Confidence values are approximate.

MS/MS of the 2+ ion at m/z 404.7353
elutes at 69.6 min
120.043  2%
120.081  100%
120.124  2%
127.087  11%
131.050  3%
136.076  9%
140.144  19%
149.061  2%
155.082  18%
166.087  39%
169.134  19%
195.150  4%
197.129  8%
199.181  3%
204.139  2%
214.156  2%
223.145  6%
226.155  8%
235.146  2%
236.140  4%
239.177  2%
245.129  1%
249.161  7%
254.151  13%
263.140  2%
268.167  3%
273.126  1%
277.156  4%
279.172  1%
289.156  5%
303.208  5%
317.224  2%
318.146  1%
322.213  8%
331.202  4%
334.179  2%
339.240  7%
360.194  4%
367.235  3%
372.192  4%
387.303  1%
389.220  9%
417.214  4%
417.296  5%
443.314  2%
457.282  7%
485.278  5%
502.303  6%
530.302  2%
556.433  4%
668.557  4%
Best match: GPVYLLF, probability 90%
Chemical formula: C42H61N7O9; Precursor error: +3.7 ppm; Intensity explained: 69%; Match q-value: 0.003
Fragment assignments: 120.081 [Imm-F], 166.087 [y1], 169.134 [int. PV-28], 155.082 [b2], 254.151 [b3], 127.087 [a2], 136.076 [Imm-Y], 389.220 [a4], 197.129 [int. PV], 226.155 [a3], 249.161 [int. YL-28], 502.303 [a5], 277.156 [int. YL], 360.194 [int. PVY], 417.214 [b4], 236.140 [b3-18], 263.140 [int. VY], 530.302 [b5], 235.146 [int. VY-28], 279.172 [y2]

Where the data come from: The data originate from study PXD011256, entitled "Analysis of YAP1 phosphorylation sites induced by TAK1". Sample species: Homo sapiens. The study maps YAP residues phosphorylated by the kinase TAK1. Flag-tagged YAP was immunoprecipitated from HEK293T cells co-transfected with HA-tagged wild-type TAK1 or a kinase-dead TAK1 mutant, and its phosphorylation sites were compared by LC-MS/MS. Sample details: strain: HEK293T; material: cells; genotype: Flag-YAP with HA-TAK1 overexpression; extract: anti-Flag immunoprecipitate (YAP). Proteins were proteolysed with trypsin. The measurements used LTQ Orbitrap Elite as the mass spectrometer and HCD for fragmentation.